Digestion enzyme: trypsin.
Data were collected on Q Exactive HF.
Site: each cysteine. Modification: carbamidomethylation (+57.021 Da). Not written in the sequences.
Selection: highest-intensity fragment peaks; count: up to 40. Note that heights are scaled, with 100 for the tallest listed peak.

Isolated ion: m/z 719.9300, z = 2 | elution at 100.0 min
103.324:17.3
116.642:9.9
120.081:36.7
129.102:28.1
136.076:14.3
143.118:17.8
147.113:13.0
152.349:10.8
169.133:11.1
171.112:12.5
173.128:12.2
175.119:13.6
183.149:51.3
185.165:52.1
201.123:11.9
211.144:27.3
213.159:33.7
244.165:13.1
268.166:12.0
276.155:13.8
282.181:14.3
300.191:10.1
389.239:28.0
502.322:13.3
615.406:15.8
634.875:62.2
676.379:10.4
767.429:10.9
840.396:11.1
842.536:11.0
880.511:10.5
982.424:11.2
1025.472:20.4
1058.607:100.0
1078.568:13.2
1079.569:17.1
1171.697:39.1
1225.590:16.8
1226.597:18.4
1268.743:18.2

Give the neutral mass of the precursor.
Multiplying (m/z − 1.00728) by 2 gives a neutral mass of 1437.845 Da.

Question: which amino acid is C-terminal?
Lysine, written K.

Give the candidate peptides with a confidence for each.
1. GLPLSENILILEK - 0.99

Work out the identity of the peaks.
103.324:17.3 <none>
116.642:9.9 <none>
120.081:36.7 <none>
129.102:28.1 <y1-H2O+>
136.076:14.3 <none>
143.118:17.8 <a2+>
147.113:13.0 <y1+>
152.349:10.8 <none>
169.133:11.1 <none>
171.112:12.5 <b2+>
173.128:12.2 <LS-CO internal>
175.119:13.6 <none>
183.149:51.3 <LP-CO internal>
185.165:52.1 <none>
201.123:11.9 <LS internal>
211.144:27.3 <LP internal>
213.159:33.7 <none>
244.165:13.1 <none>
268.166:12.0 <b3+>
276.155:13.8 <y2+>
282.181:14.3 <none>
300.191:10.1 <none>
389.239:28.0 <y3+>
502.322:13.3 <y4+>
615.406:15.8 <y5+>
634.875:62.2 <y11++>
676.379:10.4 <none>
767.429:10.9 <none>
840.396:11.1 <none>
842.536:11.0 <y7+>
880.511:10.5 <none>
982.424:11.2 <none>
1025.472:20.4 <none>
1058.607:100.0 <y9+>
1078.568:13.2 <none>
1079.569:17.1 <none>
1171.697:39.1 <y10+>
1225.590:16.8 <none>
1226.597:18.4 <none>
1268.743:18.2 <y11+>

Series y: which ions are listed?
y1, y2, y3, y4, y5, y7, y9, y10 and y11.

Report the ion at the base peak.
Identity of m/z 1058.607: y9+ - the last 9 residues (SENILILEK), charge 1+.

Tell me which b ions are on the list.
b2 and b3.

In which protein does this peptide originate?
receptor protein-tyrosine kinase (FGFR2, A0A2B4SU28), residues 376 to 388.